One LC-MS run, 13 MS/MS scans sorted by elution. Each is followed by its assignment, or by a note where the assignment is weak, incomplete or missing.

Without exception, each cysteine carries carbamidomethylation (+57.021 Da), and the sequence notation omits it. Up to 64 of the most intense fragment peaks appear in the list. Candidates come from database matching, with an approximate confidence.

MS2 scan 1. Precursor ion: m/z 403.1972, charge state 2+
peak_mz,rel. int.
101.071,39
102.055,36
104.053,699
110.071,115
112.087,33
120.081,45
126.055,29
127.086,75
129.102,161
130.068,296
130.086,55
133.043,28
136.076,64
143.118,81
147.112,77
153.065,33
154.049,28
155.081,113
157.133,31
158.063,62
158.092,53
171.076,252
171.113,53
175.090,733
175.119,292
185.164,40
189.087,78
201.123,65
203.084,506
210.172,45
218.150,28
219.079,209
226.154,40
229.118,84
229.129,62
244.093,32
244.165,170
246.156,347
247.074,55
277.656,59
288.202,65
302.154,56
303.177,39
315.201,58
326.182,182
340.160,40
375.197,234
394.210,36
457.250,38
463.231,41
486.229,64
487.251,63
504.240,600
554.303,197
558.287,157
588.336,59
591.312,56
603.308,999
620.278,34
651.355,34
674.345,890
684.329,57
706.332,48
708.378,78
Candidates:
- MAVEEAR - 99%
Calculated monoisotopic mass: 804.3800 Da
Matched intensity: 62%
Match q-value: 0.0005
Peptide ends: one end was not made by the enzyme
Residues the ladder does not order: none
Fragment assignments:
102.055 imm(E)
104.053 imm(M)
112.087 imm(R-NH3)
143.118 int(AV-CO)
158.092 y1-NH3
171.113 int(AV)
175.090 a2
175.119 y1
201.123 int(VE-CO)
203.084 b2
229.118 int(VE)
229.129 y2-NH3
246.156 y2
302.154 b3
375.197 y3
486.229 y4-H2O
504.240 y4
603.308 y5
674.345 y6

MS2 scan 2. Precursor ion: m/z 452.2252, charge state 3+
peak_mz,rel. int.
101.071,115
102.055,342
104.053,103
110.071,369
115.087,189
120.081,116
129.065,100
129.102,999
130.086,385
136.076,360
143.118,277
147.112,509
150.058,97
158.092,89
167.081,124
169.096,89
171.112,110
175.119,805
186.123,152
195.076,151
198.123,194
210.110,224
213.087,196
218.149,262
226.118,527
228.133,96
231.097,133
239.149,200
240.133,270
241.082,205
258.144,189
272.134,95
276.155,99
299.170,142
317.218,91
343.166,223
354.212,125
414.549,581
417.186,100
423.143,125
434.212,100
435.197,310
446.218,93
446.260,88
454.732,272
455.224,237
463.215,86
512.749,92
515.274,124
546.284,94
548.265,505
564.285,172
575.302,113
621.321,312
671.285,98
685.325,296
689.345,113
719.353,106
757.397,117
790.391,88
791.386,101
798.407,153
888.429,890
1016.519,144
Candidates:
- EEAVQLHN[Deamidated]GQTK - 65%
Fragment assignments:
101.071 imm(Q)
102.055 a1
110.071 imm(H)
129.102 y1-H2O
130.086 y1-NH3
147.112 y1
231.097 a2
241.082 b2-H2O
299.170 int(AVQ)
343.166 y6²⁺
446.218 precursor-H2O³⁺
454.732 y8-H2O²⁺
455.224 y8-NH3²⁺
548.265 y5
685.325 y6
798.407 y7

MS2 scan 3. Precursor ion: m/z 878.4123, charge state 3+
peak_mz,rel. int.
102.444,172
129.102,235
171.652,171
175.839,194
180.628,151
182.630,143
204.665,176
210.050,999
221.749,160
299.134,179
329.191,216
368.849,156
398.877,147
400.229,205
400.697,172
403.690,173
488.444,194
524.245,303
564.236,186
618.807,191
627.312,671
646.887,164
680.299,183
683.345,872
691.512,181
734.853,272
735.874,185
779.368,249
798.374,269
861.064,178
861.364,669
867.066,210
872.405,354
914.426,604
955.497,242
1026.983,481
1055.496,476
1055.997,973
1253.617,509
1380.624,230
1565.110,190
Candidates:
- GP[Oxidation]AGPQGPQGSAGSAGSP[Oxidation]GQSGKPGEAGPR - 35%
Fragment assignments:
299.134 b4
329.191 y3
400.229 y4
524.245 b6
564.236 b7-NH3
627.312 y13²⁺
683.345 y7
734.853 y16²⁺
798.374 y18-NH3²⁺
872.405 precursor-H2O³⁺
914.426 y21²⁺
955.497 y10
1026.983 y23²⁺
1055.496 y24²⁺
1055.997 y24²⁺ isotope
1253.617 y13

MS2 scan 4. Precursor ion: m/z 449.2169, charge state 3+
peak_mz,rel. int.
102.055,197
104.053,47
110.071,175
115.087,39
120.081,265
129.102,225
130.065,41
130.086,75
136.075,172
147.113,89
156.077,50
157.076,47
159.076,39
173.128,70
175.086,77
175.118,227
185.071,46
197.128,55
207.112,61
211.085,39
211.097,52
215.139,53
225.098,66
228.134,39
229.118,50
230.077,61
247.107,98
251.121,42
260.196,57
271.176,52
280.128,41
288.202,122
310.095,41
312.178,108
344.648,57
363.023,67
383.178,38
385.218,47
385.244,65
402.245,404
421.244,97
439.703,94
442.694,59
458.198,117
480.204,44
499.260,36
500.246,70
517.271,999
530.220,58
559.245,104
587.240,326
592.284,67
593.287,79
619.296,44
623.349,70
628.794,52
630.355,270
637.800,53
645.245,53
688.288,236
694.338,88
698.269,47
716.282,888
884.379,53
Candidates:
- ADRDEEIDNLR - 99%
Calculated monoisotopic mass: 1344.6270 Da
Matched intensity: 59%
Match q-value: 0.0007
Peptide ends: one end was not made by the enzyme
Residues the ladder does not order: D2-D4
Fragment assignments:
102.055 imm(E)
159.076 a2
175.118 y1
228.134 int(NL)
229.118 int(ID)
230.077 int(DN)
271.176 y2-NH3
288.202 y2
385.218 y3-NH3
402.245 y3
458.198 b4
499.260 y4-H2O
500.246 y4-NH3
517.271 y4
530.220 int(RDEE)
559.245 a5
587.240 b5
628.794 y10-H2O²⁺
630.355 y5
637.800 y10²⁺
688.288 a6
698.269 b6-H2O
716.282 b6

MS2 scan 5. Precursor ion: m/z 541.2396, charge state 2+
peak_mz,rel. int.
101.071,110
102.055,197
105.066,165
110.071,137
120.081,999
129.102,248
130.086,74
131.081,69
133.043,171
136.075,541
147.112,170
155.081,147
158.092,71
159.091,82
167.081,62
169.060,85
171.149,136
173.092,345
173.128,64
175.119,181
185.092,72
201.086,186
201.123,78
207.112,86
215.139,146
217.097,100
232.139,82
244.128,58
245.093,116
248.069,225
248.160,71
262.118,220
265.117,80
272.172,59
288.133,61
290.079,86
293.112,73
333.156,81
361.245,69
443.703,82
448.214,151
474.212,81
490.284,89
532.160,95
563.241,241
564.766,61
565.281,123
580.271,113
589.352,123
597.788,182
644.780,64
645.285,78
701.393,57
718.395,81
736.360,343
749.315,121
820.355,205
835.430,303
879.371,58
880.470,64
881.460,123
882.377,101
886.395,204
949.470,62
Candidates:
- FNAWDSEGR - 99%
Calculated monoisotopic mass: 1080.4625 Da
Matched intensity: 30%
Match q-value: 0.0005
Peptide ends: one end was not made by the enzyme
Residues the ladder does not order: F1-N2, S6-E7
Fragment assignments:
102.055 imm(E)
120.081 imm(F)
158.092 y1-NH3
159.091 imm(W)
175.119 y1
232.139 y2
245.093 b2-NH3
262.118 b2
333.156 b3
448.214 y4
563.241 y5
749.315 y6
820.355 y7

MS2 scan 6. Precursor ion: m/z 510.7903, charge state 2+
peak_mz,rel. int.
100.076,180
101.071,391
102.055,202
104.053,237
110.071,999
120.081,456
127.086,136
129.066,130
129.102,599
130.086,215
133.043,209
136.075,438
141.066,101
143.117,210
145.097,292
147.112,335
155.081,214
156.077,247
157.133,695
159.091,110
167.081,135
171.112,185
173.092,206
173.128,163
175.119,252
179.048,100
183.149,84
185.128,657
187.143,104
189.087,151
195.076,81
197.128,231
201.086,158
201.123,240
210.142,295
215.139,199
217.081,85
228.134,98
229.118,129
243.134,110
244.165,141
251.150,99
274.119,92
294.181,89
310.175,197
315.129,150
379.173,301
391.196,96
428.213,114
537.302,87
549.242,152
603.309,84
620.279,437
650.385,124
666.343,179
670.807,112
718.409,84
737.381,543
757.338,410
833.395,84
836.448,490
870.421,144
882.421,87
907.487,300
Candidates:
- LAVAENLYK - 99%
Calculated monoisotopic mass: 1019.5651 Da
Matched intensity: 36%
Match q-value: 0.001
Peptide ends: one end was not made by the enzyme
Residues the ladder does not order: N6-L7
Fragment assignments:
102.055 imm(E)
129.102 y1-H2O
130.086 y1-NH3
136.075 imm(Y)
147.112 y1
157.133 a2
185.128 b2
310.175 y2
315.129 int(AEN)
391.196 int(NLY)
428.213 int(AENL)
537.302 y4
666.343 y5
737.381 y6
836.448 y7
907.487 y8

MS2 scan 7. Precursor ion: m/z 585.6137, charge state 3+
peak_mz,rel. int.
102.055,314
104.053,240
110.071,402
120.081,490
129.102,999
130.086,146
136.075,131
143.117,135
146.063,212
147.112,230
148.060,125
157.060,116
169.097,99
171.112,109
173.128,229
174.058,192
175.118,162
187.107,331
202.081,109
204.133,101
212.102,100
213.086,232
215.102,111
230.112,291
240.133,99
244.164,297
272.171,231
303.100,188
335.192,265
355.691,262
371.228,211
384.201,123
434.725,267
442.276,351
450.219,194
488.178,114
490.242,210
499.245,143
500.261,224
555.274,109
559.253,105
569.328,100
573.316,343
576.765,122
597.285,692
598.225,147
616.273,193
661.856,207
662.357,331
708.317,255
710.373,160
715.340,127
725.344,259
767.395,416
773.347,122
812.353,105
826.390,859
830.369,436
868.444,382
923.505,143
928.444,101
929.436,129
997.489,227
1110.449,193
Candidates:
- DVKPDMSGVTQFDSTK - 99%
Calculated monoisotopic mass: 1753.8193 Da
Matched intensity: 40%
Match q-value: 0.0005
Peptide ends: one end was not made by the enzyme
Residues the ladder does not order: D1-V2, K3-D5, M6-S7, S14-T15
Fragment assignments:
104.053 imm(M)
120.081 imm(F)
129.102 y1-H2O
130.086 y1-NH3
147.112 y1
187.107 a2
215.102 b2
335.192 y3
450.219 y4
488.178 int(PDMSG)
555.274 b5
597.285 y5
708.317 y6-NH3
725.344 y6
773.347 b7
812.353 b8-H2O
826.390 y7
830.369 b8
929.436 b9

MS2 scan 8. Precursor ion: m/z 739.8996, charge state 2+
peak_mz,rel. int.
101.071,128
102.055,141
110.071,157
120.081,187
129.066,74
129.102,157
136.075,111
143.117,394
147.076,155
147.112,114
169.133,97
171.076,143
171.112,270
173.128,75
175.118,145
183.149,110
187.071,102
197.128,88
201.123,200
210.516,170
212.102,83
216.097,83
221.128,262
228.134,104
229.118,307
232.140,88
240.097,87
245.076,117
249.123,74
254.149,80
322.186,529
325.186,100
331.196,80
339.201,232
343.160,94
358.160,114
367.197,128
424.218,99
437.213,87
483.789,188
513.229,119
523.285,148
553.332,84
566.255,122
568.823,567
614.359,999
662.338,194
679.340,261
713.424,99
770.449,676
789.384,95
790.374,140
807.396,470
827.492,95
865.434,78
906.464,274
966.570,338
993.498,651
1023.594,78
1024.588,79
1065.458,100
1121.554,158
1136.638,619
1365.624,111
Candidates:
- GIGDP[Oxidation]GPVGVP[Oxidation]GIVGR - 75%
Fragment assignments:
143.117 a2
171.112 b2
175.118 y1
228.134 b3
232.140 y2
254.149 int(GPV)
343.160 b4
367.197 int(P[Oxidation]GPV)
424.218 int(P[Oxidation]GPVG)
483.789 y10²⁺
513.229 b6
523.285 int(P[Oxidation]GPVGV)
568.823 y12²⁺
614.359 y6
713.424 y7
770.449 y8
865.434 b10
966.570 y10
1023.594 y11
1136.638 y12

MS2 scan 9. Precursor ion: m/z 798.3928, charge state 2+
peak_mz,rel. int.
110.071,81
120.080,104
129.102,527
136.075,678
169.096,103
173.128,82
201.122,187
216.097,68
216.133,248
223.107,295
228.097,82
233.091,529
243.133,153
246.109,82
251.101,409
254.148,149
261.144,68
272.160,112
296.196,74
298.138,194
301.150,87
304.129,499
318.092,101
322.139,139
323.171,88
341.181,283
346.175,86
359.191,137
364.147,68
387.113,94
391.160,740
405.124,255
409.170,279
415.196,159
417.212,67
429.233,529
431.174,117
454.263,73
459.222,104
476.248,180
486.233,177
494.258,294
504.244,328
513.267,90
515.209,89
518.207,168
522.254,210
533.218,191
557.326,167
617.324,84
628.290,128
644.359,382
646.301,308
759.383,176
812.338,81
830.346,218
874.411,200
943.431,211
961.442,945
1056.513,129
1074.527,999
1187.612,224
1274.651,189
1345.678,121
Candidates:
- YSASIISDDSKPAEL - 99%
Calculated monoisotopic mass: 1594.7726 Da
Matched intensity: 75%
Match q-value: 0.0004
Peptide ends: one end was not made by the enzyme
Residues the ladder does not order: Y1-S2, P12-A13, E14-L15
Fragment assignments:
136.075 imm(Y)
169.096 int(PA)
173.128 int(SI-CO)
201.122 int(SI)
216.133 int(SK)
223.107 a2
228.097 int(SAS-H2O)
233.091 b2-H2O
243.133 y2-H2O
246.109 int(SAS)
251.101 b2
254.148 int(ASI-H2O)
261.144 y2
272.160 int(ASI)
298.138 int(PAE)
304.129 b3-H2O
318.092 int(SDD)
322.139 b3
359.191 int(SASI)
391.160 b4-H2O
405.124 int(SDDS)
409.170 b4
429.233 y4
431.174 int(ISDD)
494.258 a5
504.244 b5-H2O
522.254 b5
557.326 y5
617.324 b6-H2O
644.359 y6
759.383 y7
874.411 y8
943.431 y9-H2O
961.442 y9
1056.513 y10-H2O
1074.527 y10
1187.612 y11
1274.651 y12
1345.678 y13

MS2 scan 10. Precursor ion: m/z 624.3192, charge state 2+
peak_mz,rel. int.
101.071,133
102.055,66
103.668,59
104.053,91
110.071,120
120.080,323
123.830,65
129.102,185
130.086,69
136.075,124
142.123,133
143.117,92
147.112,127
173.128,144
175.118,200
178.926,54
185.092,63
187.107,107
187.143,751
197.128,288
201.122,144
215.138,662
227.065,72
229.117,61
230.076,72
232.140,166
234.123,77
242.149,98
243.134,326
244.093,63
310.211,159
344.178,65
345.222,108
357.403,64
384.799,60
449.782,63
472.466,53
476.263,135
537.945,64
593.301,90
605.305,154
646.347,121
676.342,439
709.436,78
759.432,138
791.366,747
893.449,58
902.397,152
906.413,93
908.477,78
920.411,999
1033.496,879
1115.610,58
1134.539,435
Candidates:
- ITIEDAEMLGR - 99%
Calculated monoisotopic mass: 1246.6227 Da
Matched intensity: 67%
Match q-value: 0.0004
Peptide ends: one end was not made by the enzyme
Residues the ladder does not order: none
Fragment assignments:
102.055 imm(E)
104.053 imm(M)
175.118 y1
187.143 a2
197.128 b2-H2O
215.138 b2
232.140 y2
243.134 int(IE)
310.211 b3-H2O
344.178 int(TIE)
345.222 y3
476.263 y4
605.305 y5
676.342 y6
791.366 y7
902.397 y8-H2O
920.411 y8
1033.496 y9
1134.539 y10

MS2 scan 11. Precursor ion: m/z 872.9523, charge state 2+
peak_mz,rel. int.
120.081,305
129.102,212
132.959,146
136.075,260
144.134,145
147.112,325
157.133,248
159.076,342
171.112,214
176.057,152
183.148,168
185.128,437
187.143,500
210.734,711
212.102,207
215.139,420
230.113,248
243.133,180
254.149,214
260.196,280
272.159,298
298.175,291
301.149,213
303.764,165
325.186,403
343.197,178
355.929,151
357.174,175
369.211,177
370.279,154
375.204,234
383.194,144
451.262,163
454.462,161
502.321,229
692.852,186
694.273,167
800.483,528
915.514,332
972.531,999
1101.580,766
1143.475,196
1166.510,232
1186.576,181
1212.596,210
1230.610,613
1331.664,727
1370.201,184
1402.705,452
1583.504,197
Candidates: none found

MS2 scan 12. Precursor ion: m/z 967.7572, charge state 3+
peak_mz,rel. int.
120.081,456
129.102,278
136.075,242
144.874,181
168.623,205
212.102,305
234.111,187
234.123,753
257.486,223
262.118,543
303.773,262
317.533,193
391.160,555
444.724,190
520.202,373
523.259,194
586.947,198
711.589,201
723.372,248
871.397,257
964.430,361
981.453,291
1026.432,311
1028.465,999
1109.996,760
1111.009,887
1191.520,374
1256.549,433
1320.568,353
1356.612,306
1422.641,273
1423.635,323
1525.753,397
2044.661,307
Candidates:
- NFEEYYGAGESEGIMKDEESLNSFR - 90%
Calculated monoisotopic mass: 2900.2447 Da
Matched intensity: 54%
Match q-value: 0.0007
Peptide ends: one end was not made by the enzyme
Residues the ladder does not order: N1-F2, G7-A8, G9-E10, S11-D17, S20-L21, N22-R25
Fragment assignments:
120.081 imm(F)
136.075 imm(Y)
234.123 a2
262.118 b2
391.160 b3
520.202 b4
523.259 y4
723.372 y6
871.397 y15²⁺
964.430 y17²⁺
981.453 y8
1028.465 y19²⁺
1109.996 y20²⁺
1191.520 y21²⁺
1320.568 y23²⁺

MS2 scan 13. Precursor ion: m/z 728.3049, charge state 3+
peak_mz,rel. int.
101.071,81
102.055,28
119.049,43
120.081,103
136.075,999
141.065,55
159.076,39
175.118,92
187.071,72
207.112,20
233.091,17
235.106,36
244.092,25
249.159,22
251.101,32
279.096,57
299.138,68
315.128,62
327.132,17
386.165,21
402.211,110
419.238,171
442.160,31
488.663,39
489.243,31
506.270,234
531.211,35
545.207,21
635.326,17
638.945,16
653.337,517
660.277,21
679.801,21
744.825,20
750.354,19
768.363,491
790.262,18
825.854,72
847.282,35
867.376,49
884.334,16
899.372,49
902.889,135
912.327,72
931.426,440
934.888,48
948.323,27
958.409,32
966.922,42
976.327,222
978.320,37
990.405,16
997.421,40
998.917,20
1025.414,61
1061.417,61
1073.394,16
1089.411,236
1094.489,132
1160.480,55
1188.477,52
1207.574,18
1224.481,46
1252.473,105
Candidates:
- ADQAM[Oxidation]YEELYYDFSPFR with a sodium ion in place of a proton (+21.982 Da) (unlocalised) - 90%
Fragment assignments:
101.071 imm(Q)
102.055 imm(E)
120.081 imm(F)
136.075 imm(Y)
159.076 a2
175.118 y1
187.071 b2
207.112 int(FS-CO)
235.106 int(FS)
244.092 int(DQ)
251.101 int(YD-CO)
279.096 int(YD)
299.138 int(YY-CO)
315.128 b3
327.132 int(YY)
386.165 b4
402.211 y3-NH3
419.238 y3
442.160 int(YYD)
489.243 y4-NH3
506.270 y4
635.326 y5-H2O
653.337 y5
750.354 y6-H2O
768.363 y6
825.854 y12²⁺
847.282 b7
867.376 y13-CH4SO²⁺
899.372 y13²⁺
902.889 y14-CH4SO²⁺
912.327 b8-CH4SO
931.426 y7
934.888 y14²⁺
966.922 y15-CH4SO²⁺
976.327 b8
990.405 y15-NH3²⁺
998.917 y15²⁺
1025.414 b9-CH4SO
1061.417 a9
1089.411 b9
1094.489 y8
1188.477 b10-CH4SO
1207.574 y9
1224.481 a10
1252.473 b10

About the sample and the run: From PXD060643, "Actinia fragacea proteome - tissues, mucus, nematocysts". The sample comes from Actinia fragacea. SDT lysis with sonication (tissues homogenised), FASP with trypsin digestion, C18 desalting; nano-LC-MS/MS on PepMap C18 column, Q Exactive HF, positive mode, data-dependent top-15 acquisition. Recorded for this sample: extract: SDT buffer protein extract, trypsin digest. The peptides come from proteins digested with trypsin. Tandem mass spectra were obtained on Q Exactive HF.